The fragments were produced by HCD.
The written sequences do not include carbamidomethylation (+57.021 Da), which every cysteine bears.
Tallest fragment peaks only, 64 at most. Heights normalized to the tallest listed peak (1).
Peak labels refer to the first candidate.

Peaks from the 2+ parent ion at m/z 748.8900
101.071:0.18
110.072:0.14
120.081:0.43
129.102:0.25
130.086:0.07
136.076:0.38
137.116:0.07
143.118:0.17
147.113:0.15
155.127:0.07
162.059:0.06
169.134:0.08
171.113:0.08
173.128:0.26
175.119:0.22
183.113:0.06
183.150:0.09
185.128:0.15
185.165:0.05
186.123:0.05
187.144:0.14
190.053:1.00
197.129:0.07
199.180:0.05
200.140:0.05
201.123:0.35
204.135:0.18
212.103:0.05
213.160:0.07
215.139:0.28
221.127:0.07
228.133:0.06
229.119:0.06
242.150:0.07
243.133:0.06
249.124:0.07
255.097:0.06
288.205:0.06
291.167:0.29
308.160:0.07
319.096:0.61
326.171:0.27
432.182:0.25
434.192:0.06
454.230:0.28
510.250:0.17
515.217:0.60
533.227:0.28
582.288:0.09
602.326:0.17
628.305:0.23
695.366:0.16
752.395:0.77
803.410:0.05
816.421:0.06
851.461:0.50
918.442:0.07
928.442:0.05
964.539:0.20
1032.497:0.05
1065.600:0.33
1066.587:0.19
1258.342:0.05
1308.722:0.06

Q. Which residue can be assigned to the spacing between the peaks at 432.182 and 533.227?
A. Subtraction gives 101.045, which matches the residue mass of threonine (T) (101.048).

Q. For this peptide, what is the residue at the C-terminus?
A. K, lysine.

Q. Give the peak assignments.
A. 190.053 b1; 752.395 y7; 319.096 b2; 515.217 b4-H2O; 851.461 y8; 136.076 immonium Y; 1065.600 y10; 291.167 y3; 215.139 internal LT; 454.230 y4; 533.227 b4; 432.182 b3; 129.102 y1-H2O; 628.305 b5-H2O; 964.539 y9; 101.071 immonium Q; 204.135 y2; 143.118 internal GL-CO; 695.366 y6; 147.113 y1; 187.144 internal LT-CO; 582.288 y5; 171.113 internal GL; 130.086 y1-NH3; 197.129 internal LT-H2O; 213.160 internal LV; 242.150 internal LQ; 255.097 b2-CH4SO; 162.059 a1; 243.133 internal EL; 186.123 y2-H2O; 185.165 internal LV-CO

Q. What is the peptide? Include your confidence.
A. (ac)-M(ox)ELTLVGLQYSGK, almost certain, 99%

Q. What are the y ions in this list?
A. y1, y2, y3, y4, y5, y6, y7, y8, y9 and y10.

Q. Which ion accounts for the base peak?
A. For m/z 190.053, the assignment is b1: the first residue (M), charge 1+.